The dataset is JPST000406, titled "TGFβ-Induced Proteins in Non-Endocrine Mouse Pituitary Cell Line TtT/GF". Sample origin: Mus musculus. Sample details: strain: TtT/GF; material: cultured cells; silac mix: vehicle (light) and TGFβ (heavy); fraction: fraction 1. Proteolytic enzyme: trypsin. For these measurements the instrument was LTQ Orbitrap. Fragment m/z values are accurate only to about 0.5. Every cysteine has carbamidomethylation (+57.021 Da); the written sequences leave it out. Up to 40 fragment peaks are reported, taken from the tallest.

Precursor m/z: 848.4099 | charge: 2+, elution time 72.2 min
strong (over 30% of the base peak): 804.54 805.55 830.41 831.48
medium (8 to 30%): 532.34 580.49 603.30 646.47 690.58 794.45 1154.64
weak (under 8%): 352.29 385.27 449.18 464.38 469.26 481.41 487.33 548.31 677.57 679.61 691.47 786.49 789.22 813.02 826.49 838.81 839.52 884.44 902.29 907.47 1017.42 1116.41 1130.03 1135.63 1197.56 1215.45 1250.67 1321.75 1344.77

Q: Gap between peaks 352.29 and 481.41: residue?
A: The match is glutamate (E): gap 129.12, residue mass 129.04.

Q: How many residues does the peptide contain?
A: Number of residues: 16.

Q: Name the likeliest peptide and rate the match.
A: SDATADDLIDVVEGNR[Label:13C(6)]
Posterior probability: 99%

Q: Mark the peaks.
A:
| m/z | ion |
|---|---|
| 794.45 | y7 |
| 580.49 | y5 |
| 481.41 | y4 |
| 902.29 | b9 |
| 1215.45 | b12 |
| 1116.41 | b11 |
| 884.44 | b9-H2O |
| 907.47 | y8 |
| 1344.77 | b13 |
| 1250.67 | y11 |
| 1135.63 | y10 |
| 839.52 | parent-H2O^2 |
| 1197.56 | b12-H2O |
| 679.61 | y6 |
| 1017.42 | b10 |
| 789.22 | b8 |
| 352.29 | y3 |
| 1321.75 | y12 |

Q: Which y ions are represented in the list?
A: y3, y4, y5, y6, y7, y8, y10, y11 and y12.

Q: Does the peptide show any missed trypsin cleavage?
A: No site was missed.